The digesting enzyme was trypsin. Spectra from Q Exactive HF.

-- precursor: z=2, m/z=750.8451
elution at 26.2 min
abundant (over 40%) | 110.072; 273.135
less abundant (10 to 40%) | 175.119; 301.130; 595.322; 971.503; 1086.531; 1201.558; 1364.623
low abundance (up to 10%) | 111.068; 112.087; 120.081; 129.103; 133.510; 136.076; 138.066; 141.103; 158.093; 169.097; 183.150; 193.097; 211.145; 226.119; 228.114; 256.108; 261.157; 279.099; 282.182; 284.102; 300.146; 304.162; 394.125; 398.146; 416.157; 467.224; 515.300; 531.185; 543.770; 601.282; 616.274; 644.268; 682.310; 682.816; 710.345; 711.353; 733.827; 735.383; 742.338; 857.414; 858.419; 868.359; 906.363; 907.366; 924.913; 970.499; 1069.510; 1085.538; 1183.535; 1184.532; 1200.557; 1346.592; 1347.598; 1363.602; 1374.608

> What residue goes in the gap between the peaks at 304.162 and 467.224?
The spacing of 163.062 matches tyrosine (Y), whose residue mass is 163.063.

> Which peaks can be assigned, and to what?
[(175.119, "y1"), (304.162, "y2"), (467.224, "y3"), (595.322, "y4"), (710.345, "y5"), (857.414, "y6"), (970.499, "y7"), (1085.538, "y8"), (1200.557, "y9"), (1363.602, "y10"), (682.310, "y10++"), (301.130, "b2"), (416.157, "b3"), (531.185, "b4"), (644.268, "b5"), (906.363, "b7"), (158.093, "y1-NH3"), (1183.535, "y9-NH3"), (1346.592, "y10-NH3"), (398.146, "b3-H2O"), (273.135, "a2"), (616.274, "a5"), (742.338, "parent-NH3++"), (279.099, "internal-YD"), (394.125, "internal-YDD"), (110.072, "Imm-H"), (112.087, "Imm-R-NH3"), (120.081, "Imm-F"), (136.076, "Imm-Y"), (1347.598, "y10-NH3 iso1")]

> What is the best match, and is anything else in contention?
HYDDLFDKYER (prob. 99%)